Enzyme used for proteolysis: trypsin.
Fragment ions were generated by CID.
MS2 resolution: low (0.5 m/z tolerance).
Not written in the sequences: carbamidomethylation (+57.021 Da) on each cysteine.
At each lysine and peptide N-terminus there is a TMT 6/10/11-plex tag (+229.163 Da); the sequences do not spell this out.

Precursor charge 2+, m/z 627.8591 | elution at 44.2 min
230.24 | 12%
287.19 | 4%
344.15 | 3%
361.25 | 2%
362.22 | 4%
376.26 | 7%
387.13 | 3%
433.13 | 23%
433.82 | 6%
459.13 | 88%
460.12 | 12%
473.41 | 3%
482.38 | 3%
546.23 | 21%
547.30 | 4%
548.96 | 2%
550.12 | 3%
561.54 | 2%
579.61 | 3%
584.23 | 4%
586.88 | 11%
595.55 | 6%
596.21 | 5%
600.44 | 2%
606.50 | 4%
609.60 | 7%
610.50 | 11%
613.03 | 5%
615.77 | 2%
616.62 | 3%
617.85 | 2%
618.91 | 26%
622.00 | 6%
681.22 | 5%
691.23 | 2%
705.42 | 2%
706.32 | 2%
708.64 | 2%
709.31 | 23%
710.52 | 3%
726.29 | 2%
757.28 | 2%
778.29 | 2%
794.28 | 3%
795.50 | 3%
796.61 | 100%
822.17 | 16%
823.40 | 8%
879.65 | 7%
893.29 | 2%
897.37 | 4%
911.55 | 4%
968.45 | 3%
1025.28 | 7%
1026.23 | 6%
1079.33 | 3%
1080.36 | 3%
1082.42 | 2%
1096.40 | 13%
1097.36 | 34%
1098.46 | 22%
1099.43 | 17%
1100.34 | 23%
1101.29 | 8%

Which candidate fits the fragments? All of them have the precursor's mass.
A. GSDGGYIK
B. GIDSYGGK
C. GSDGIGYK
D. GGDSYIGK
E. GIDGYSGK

Choice D (GGDSYIGK).

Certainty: 99%
Peak assignments: 287.19 is b1 | 344.15 is b2 | 376.26 is y1 | 433.13 is y2 | 459.13 is b3 | 460.12 is b3 13C | 546.23 is y3 or b4 | 618.91 is parent-H2O^2+ | 691.23 is b5-H2O | 709.31 is b5 or y4 | 796.61 is y5 | 822.17 is b6 | 911.55 is y6 | 968.45 is y7